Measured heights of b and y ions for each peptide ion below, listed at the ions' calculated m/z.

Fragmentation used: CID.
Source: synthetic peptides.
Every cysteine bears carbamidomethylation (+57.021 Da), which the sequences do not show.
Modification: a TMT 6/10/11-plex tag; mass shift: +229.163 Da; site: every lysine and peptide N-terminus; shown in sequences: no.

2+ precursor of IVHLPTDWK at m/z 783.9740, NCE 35
343.254	21	b1
376.276	6	y1
438.245	1	y5^2
442.323	24	b2
494.787	1	y6^2
503.300	1	b7^2
562.355	80	y2
563.316	24	y7^2
579.382	51	b3
612.851	3	y8^2
677.382	4	y3
692.466	66	b4
789.518	8	b5
875.482	100	y5
890.566	5	b6
988.567	24	y6
1005.593	48	b7
1125.625	24	y7
1191.672	3	b8
1224.694	14	y8

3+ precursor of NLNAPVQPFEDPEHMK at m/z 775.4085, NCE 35
322.691	26	y3^2
344.213	6	b1
376.276	51	y1
435.739	46	y5^2
457.297	9	b2
493.252	17	y6^2
507.316	37	y2
557.774	6	y7^2
571.340	26	b3
631.308	9	y8^2
642.377	69	b4
644.375	51	y3
679.834	100	y9^2
739.430	23	b5
743.864	54	y10^2
793.398	6	y11^2
838.498	34	b6
841.924	14	y12^2
870.471	63	y5
877.443	14	y13^2
909.455	23	b14^2
934.464	3	y14^2
966.557	97	b7
974.975	23	b15^2
985.497	20	y6
991.006	9	y15^2
1114.540	11	y7
1210.678	3	b9
1261.608	6	y8
1339.721	11	b10
1358.661	26	y9
1454.748	29	b11
1680.843	3	b13

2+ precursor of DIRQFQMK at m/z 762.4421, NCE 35
345.197	3	b1
376.276	4	y1
507.316	3	y2
533.805	2	y6^2
590.347	100	y7^2
614.382	1	b3
635.375	2	y3
782.443	3	y4
910.502	4	y5
1017.568	1	b6
1148.608	2	b7
1179.687	3	y7

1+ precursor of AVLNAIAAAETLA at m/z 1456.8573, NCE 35
513.360	6	b3
627.403	37	b4
698.440	65	b5
759.425	1	y8
811.524	80	b6
830.462	4	y9
882.561	99	b7
944.505	1	y10
953.598	100	b8
1024.635	90	b9
1153.678	88	b10
1254.725	78	b11
1367.810	76	b12

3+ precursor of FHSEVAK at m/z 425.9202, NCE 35
224.160	2	y2^2
257.652	7	b2^2
273.694	6	y3^2
301.168	19	b3^2
365.690	99	b4^2
376.276	39	y1
377.239	10	b1
381.732	4	y5^2
415.224	68	b5^2
447.313	100	y2
450.742	17	b6^2
514.298	29	b2
546.381	58	y3
601.330	4	b3
675.424	7	y4
730.372	8	b4
762.456	1	y5

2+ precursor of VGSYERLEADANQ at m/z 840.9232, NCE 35
329.239	4	b1
386.260	2	b2
447.183	1	y4
461.253	3	b6^2
473.292	4	b3
523.249	3	y9^2
582.317	19	b8^2
617.835	4	b9^2
636.355	3	b4
648.297	4	y11^2
675.349	100	b10^2
676.807	7	y12^2
710.867	9	b11^2
760.347	3	y7
765.398	10	b5
767.889	18	b12^2
916.448	6	y8
921.499	2	b6
1045.491	1	y9
1163.626	1	b8
1208.554	3	y10
1295.586	1	y11
1349.690	3	b10
1352.608	6	y12
1420.727	1	b11
1534.770	2	b12

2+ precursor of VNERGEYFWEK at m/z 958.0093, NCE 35
329.239	9	b1
376.276	67	y1
443.282	12	b2
457.748	4	b6^2
505.318	22	y2
539.280	2	b7^2
572.324	28	b3
672.351	71	y8^2
691.398	37	y3
705.854	4	b9^2
728.425	32	b4
736.872	13	y9^2
770.375	48	b10^2
785.447	17	b5
793.894	9	y10^2
838.466	21	y4
914.489	60	b6
1001.529	58	y5
1077.553	20	b7
1130.572	6	y6
1187.593	59	y7
1224.621	28	b8
1343.695	30	y8
1410.700	32	b9
1539.743	100	b10
1586.780	16	y10

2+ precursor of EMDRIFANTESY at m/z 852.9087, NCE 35
269.113	3	y2
359.213	9	b1
398.156	2	y3
490.253	5	b2
511.271	6	b6^2
546.789	6	b7^2
603.811	26	b8^2
605.280	60	b3
613.246	3	y5
654.334	17	b9^2
684.284	2	y6
718.856	100	b10^2
761.381	14	b4
762.372	56	b11^2
831.352	5	y7
874.465	5	b5
1021.534	11	b6
1092.571	9	b7
1100.537	60	y9
1206.614	7	b8
1215.564	4	y10
1307.661	3	b9
1346.604	11	y11
1436.704	5	b10

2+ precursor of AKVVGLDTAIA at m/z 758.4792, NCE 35
301.207	3	b1
457.315	4	b5^2
513.857	7	b6^2
571.371	57	b7^2
608.379	2	y10^2
621.895	41	b8^2
657.413	100	b9^2
658.465	60	b2
660.356	1	y7
713.955	97	b10^2
856.602	5	b4
913.624	1	b5
1026.708	3	b6
1141.734	2	b7
1242.782	1	b8
1313.819	2	b9

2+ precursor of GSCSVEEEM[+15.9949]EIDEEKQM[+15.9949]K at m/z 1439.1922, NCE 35
849.397	29	b6
978.440	43	b7
1008.628	14	y4
1107.483	43	b8
1137.670	29	y5
1266.713	100	y6
1381.740	29	y7
1383.561	29	b10
1494.824	14	y8
1496.645	14	b11
1611.672	100	b12
1740.714	29	b13
1770.902	14	y10
1869.757	29	b14

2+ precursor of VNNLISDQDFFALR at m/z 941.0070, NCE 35
329.239	8	b1
359.240	3	y3
443.282	8	b2
506.309	4	y4
557.324	19	b3
606.306	2	y10^2
653.377	100	y5
670.409	38	b4
768.404	4	y6
783.493	47	b5
870.525	10	b6
896.462	85	y7
985.552	79	b7
1011.489	9	y8
1098.521	44	y9
1113.610	6	b8
1211.605	42	y10
1228.637	81	b9
1324.690	12	y11
1375.706	7	b10
1438.733	9	y12
1522.774	7	b11
1552.775	30	y13
1593.811	7	b12
1706.895	10	b13

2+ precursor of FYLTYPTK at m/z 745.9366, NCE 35
376.276	17	y1
377.239	23	b1
477.323	4	y2
540.302	35	b2
557.821	2	y7^2
574.376	100	y3
653.386	41	b3
754.434	27	b4
838.487	39	y5
917.497	37	b5
951.571	24	y6
1114.635	26	y7
1115.597	14	b7